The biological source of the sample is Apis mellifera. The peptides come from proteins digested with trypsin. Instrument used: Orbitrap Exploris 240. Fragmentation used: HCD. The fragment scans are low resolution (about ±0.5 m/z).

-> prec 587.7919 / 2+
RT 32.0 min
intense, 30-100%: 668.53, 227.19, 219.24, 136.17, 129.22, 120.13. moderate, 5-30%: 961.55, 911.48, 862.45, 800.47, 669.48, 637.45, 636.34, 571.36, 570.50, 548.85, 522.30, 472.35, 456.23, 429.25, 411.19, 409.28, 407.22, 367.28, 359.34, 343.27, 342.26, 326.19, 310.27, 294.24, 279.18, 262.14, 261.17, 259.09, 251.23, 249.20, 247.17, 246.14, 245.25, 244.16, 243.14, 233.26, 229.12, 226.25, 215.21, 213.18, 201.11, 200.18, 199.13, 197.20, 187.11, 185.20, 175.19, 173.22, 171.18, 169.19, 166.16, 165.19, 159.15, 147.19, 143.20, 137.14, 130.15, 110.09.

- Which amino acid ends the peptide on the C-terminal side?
  Lysine, written K.

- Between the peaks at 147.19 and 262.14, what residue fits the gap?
  Between the peaks lies a gap of 114.95, matching aspartate (D), for which the residue mass is 115.03.

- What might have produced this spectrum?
  VFQDYIFDK
Posterior probability: 99%
Could also be: none in contention

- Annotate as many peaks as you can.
  imm(F) at 120.13, imm(Y) at 136.17, a2 at 219.24, y1-H2O at 129.22, y3 at 409.28, b5-NH3 at 636.34, y1 at 147.19, y2-H2O at 244.16, y2 at 262.14, b4-H2O at 472.35, y5(2+) at 343.27, b2-H2O at 229.12, b2 at 247.17, y7-NH3 at 911.48, y4 at 522.30, y6 at 800.47, b5-NH3+i at 637.45

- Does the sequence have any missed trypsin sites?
  There are none.

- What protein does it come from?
  Translocating chain-associated membrane protein 1-like 1 (410172, A0A7M7IJP6), residues 96 to 104.